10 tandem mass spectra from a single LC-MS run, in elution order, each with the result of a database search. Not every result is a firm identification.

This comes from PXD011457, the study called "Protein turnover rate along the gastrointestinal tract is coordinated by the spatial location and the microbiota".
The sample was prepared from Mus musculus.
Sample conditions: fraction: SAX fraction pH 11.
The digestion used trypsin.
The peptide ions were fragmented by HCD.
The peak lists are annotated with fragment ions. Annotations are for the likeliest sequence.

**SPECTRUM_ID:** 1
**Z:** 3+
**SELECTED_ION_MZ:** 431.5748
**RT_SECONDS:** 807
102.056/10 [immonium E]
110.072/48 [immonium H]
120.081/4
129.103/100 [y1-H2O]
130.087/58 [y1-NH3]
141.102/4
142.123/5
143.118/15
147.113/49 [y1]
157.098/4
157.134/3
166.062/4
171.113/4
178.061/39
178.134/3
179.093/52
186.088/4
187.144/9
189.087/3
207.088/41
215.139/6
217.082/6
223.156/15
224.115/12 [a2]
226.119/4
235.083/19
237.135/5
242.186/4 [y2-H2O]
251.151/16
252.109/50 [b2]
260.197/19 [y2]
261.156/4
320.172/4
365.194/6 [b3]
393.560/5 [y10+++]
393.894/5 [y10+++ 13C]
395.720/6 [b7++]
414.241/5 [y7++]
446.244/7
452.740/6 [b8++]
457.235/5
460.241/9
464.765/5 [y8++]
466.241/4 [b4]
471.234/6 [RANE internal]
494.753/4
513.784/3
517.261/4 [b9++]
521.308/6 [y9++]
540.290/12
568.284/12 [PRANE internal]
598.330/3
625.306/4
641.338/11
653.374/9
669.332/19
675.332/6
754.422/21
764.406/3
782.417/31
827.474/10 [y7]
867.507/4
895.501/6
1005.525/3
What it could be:
- (+57.02)-GHLTPRANELK - 40%
- GH(+57.02)LTPRANELK - 30%
- something else - 30%
The doubt is over which residue is modified.

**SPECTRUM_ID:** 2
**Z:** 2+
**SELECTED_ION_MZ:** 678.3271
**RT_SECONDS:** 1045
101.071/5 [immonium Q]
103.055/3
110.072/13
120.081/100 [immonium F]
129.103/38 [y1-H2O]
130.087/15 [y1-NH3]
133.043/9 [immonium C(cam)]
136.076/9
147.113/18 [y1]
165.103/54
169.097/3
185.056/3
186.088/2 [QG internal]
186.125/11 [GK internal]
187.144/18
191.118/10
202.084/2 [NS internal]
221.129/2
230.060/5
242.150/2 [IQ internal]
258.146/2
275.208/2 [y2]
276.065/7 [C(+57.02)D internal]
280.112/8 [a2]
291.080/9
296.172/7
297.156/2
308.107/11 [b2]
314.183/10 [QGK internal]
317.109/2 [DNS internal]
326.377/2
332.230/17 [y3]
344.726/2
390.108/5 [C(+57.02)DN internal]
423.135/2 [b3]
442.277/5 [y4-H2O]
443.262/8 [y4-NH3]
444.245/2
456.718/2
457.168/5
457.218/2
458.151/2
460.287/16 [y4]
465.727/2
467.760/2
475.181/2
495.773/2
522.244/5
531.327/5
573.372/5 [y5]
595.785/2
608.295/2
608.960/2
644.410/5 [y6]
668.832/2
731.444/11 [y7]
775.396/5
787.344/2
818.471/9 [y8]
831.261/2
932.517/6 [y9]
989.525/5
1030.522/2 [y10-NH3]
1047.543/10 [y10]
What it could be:
- FC(+57.02)DNSSAIQGKK with an M+1 precursor - 99%
PTMs: carbamidomethylation on C2
Protein: Phosphoribosylformylglycinamidine synthase (Pfas, Q5SUR0)
Residues: 269-280
Stretches of unproven order: F1-C2

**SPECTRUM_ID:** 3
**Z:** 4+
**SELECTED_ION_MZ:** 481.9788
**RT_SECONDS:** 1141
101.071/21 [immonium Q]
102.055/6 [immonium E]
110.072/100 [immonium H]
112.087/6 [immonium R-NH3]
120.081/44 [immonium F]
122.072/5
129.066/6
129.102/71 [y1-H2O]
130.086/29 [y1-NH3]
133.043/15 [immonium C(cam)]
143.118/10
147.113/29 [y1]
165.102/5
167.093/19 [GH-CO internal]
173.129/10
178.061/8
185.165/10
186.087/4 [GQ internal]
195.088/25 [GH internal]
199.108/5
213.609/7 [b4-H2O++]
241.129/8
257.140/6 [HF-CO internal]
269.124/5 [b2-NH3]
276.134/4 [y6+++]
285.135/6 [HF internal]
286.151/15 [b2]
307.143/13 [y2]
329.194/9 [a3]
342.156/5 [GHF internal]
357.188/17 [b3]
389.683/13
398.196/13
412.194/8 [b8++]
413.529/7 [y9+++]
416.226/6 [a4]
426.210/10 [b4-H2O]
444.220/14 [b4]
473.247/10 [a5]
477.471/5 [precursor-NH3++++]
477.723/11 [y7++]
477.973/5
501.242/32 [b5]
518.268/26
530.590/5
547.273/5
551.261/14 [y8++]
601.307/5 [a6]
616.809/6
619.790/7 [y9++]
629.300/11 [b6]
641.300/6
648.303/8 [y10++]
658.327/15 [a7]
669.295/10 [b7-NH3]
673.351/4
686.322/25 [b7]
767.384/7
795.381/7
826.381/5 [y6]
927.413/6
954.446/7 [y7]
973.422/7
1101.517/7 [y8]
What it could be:
- REASGQGHFQERSFC(+57.02)K with an M+1 precursor - 99%
PTMs: carbamidomethylation on C15
Protein: DENN domain-containing protein 2D (Dennd2d, Q91VV4)
Residues: 396-411
Stretches of unproven order: R1-E2, E11-F14

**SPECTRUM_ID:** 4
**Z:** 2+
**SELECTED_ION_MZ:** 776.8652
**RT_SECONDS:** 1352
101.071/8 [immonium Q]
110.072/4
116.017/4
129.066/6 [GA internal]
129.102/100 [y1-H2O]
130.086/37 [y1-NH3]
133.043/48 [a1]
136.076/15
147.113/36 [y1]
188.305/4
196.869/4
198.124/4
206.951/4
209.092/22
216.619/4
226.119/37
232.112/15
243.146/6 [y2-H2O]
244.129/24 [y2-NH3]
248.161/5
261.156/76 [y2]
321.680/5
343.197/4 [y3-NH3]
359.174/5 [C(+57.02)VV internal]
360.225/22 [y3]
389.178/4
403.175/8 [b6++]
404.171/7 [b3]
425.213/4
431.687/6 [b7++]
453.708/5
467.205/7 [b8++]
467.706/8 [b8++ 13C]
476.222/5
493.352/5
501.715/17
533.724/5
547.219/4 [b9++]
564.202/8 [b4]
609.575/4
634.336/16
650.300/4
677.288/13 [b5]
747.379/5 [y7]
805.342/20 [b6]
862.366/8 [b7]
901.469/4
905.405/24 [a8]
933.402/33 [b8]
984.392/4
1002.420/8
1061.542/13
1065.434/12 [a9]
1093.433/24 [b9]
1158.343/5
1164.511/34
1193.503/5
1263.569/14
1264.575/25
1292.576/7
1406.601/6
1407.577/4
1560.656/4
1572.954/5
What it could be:
- C(+57.02)SRC(+57.02)LQGAC(+57.02)VVNK with an M+1 precursor - 99%
PTMs: carbamidomethylation on C1, carbamidomethylation on C4 and carbamidomethylation on C9
Protein: Prolow-density lipoprotein receptor-related protein 1 (Lrp1, Q91ZX7)
Residues: 4345-4357
Stretches of unproven order: C1-R3

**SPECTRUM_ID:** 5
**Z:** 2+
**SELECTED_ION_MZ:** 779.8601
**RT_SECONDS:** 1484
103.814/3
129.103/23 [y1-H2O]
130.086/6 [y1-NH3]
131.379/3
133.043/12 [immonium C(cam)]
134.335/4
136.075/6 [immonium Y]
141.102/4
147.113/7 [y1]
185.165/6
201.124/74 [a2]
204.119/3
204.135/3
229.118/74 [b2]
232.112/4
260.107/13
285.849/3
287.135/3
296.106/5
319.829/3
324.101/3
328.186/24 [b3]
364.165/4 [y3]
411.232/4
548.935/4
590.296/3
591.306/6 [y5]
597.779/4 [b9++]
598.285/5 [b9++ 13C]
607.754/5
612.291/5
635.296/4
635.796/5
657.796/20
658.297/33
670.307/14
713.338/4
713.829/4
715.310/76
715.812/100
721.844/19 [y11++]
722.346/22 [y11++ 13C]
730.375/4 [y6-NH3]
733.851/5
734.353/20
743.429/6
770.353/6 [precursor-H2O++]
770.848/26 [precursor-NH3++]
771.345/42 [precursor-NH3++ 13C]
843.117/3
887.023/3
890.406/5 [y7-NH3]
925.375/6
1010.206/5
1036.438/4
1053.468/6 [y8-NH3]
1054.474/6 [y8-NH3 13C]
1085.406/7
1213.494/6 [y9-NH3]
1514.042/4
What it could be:
- DLVC(+57.02)YC(+57.02)RARGC(+57.02)K with an M+1 precursor - 99%
PTMs: carbamidomethylation on C4, carbamidomethylation on C6 and carbamidomethylation on C11
Stretches of unproven order: C4-R7, A8-R9, G10-C11

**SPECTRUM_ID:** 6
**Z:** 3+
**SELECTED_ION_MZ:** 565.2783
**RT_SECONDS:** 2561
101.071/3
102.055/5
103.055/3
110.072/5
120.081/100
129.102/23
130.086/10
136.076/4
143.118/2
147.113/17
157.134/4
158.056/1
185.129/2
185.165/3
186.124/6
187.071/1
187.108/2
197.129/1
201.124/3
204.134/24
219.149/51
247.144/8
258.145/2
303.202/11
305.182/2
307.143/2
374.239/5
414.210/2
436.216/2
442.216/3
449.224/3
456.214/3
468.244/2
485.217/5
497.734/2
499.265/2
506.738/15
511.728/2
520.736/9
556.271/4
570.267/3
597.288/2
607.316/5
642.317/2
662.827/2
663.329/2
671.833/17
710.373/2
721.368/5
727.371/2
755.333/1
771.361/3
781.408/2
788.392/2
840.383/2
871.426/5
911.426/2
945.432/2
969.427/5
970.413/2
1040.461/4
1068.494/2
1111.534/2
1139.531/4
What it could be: unidentified

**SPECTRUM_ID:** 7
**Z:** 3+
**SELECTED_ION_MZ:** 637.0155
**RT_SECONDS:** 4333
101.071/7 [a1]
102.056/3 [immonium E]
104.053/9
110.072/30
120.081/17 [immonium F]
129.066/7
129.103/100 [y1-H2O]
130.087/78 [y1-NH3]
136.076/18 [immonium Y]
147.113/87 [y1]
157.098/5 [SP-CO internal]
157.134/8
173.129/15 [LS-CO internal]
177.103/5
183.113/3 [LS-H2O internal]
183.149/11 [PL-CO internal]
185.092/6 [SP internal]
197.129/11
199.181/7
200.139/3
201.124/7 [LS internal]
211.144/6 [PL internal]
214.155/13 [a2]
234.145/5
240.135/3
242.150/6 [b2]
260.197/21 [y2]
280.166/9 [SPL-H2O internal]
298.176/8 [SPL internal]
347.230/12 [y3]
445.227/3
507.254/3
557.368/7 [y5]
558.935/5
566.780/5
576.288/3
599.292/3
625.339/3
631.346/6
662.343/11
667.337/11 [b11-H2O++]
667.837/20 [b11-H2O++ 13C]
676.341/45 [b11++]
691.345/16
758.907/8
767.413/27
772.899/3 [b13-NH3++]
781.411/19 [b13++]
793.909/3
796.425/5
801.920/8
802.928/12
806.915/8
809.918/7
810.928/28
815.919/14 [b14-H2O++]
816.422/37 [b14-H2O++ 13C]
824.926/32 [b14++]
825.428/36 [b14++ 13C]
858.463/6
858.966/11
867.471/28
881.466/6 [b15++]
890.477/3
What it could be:
- QIERYSRFSPSPLSIK with an M+1 precursor - 85%
- something else - 15%
PTMs: none
Protein: [Pyruvate dehydrogenase (acetyl-transferring)] kinase isozyme 3, mitochondrial (Pdk3, Q922H2)
Residues: 15-30
Stretches of unproven order: Q1-I2, E3-S11, P12-L13

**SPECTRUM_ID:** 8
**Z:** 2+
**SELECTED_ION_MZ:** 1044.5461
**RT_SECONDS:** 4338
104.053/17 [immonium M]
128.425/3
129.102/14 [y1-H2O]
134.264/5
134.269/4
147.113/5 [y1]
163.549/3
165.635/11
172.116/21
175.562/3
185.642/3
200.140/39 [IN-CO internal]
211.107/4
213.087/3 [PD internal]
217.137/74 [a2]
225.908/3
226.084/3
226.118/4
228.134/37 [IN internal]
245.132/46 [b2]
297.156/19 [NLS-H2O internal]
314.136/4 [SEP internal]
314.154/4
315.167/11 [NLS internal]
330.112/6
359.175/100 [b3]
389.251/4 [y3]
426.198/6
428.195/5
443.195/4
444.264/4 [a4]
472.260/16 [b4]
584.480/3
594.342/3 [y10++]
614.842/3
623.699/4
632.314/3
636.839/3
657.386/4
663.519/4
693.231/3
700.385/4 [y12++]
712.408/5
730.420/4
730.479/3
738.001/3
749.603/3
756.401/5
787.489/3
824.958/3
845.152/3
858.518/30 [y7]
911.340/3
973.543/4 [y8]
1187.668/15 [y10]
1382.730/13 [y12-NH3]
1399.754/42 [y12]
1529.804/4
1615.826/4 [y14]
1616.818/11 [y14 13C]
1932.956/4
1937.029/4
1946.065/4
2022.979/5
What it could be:
- MINLSEPDTIDERAINKK with an M+1 precursor - 99%
PTMs: none
Protein: Plastin-1 (Pls1, Q3V0K9)
Residues: 168-185
Stretches of unproven order: M1-I2, S5-E6, P7-D8, T9-I10, E12-I15, N16-K17

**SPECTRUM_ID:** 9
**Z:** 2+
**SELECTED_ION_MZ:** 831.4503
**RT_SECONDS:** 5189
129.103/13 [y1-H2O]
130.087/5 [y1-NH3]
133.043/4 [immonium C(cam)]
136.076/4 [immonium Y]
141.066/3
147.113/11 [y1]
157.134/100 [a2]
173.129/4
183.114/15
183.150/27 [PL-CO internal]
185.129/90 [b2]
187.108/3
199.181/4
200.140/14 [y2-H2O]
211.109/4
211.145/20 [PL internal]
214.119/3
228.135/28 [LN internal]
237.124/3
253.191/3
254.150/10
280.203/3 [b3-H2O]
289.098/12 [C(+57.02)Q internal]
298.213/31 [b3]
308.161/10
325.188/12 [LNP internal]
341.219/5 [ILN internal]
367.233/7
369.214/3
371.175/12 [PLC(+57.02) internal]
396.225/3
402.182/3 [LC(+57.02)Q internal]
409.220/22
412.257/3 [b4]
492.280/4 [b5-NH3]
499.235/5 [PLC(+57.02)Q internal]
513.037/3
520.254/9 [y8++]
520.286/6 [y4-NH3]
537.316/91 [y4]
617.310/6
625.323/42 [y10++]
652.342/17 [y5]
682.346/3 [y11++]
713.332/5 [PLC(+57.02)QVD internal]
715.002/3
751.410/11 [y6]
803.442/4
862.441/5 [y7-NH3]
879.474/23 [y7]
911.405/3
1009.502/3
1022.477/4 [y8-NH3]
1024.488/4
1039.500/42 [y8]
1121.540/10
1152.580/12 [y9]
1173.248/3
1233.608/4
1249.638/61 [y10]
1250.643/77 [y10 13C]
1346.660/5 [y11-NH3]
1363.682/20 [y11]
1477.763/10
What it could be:
- AILNPLC(+57.02)QVDYRAK with an M+1 precursor - 99%
PTMs: carbamidomethylation on C7
Protein: Protein transport protein Sec23B (Sec23b, Q9D662)
Residues: 68-81
Stretches of unproven order: A1-I2, Y11-A13

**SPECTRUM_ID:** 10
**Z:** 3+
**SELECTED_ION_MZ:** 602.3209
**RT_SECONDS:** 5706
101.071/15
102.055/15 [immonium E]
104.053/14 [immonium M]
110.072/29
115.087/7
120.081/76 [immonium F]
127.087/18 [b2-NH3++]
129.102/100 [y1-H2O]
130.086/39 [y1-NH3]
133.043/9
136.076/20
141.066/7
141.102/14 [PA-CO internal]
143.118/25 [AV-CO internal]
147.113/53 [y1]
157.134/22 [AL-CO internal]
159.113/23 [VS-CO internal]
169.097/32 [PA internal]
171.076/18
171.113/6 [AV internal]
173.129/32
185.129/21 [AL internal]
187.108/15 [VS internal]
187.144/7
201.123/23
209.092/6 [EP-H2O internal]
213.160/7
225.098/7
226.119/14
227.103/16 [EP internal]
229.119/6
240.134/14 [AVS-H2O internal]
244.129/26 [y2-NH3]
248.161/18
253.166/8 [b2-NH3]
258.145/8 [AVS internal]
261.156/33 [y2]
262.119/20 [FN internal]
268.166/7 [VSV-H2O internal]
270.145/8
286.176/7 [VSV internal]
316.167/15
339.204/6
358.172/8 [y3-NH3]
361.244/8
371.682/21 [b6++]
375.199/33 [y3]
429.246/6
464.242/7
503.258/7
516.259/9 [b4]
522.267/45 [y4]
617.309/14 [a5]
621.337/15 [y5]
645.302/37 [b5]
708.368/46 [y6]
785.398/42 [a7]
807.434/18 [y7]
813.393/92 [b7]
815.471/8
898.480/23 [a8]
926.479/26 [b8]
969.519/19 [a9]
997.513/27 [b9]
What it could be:
- LRDMEPALAVSVFNNK with an M+1 precursor - 99%
PTMs: none
Protein: Torsin-1A (Tor1a, Q9ER39)
Residues: 234-249
Stretches of unproven order: L1-M4